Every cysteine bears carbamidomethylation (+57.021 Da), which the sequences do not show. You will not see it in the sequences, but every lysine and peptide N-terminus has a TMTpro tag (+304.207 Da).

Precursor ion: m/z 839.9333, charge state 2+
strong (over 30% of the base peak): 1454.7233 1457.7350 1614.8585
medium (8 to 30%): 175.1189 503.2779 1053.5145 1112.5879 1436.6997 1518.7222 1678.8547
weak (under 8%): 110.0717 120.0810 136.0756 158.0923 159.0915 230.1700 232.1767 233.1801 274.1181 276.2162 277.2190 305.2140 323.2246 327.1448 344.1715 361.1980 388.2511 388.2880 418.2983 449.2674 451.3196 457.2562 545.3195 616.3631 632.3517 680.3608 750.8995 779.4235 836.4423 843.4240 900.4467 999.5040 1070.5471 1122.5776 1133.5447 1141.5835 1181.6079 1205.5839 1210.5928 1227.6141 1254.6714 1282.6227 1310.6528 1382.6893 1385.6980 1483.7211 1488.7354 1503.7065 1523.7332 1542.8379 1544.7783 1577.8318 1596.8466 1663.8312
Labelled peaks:
175.1189	y1
361.1980	y2
545.3195	y4
632.3517	y5
779.4235	y6
836.4423	y7
999.5040	y8
1112.5879	y9
1227.6141	y10
680.3608	b3
843.4240	b4
900.4467	b5
1205.5839	b8
158.0923	y1-NH3
344.1715	y2-NH3
457.2562	y3-NH3
1210.5928	y10-NH3
503.2779	b2-CH4SO
616.3631	b3-CH4SO
1070.5471	b7-CH4SO
1141.5835	b8-CH4SO
1254.6714	b9-CH4SO
1678.8547	precursor
120.0810	imm(F)
136.0756	imm(Y)
159.0915	imm(W)
305.2140	tag ion
Proposed sequence: M[Oxidation]DLYGFSALWR
How sure: high
Modified residues: oxidation on M1 | Chemical formula: C72[13C]7H116N16[15N]2O20S | Monoisotopic mass: 1677.8510 Da | Precursor error: +0.7 ppm | Matched intensity: 29% | Backbone bonds with an ion: 10 of 10 | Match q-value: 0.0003 | Protein match: Peflin (PEF1, A0A9F2MVH5) | Stretches of unproven order: none

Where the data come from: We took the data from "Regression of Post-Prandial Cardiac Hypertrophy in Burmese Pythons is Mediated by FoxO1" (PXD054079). Sampled organism(s): Python bivittatus. The sample: material: heart ventricle tissue; mixed: pooled feeding timepoints (TMT multiplex). Digestion protease: trypsin. Instrument for these spectra: Q Exactive HF-X. Note that fragments of known charge are reported as if singly charged.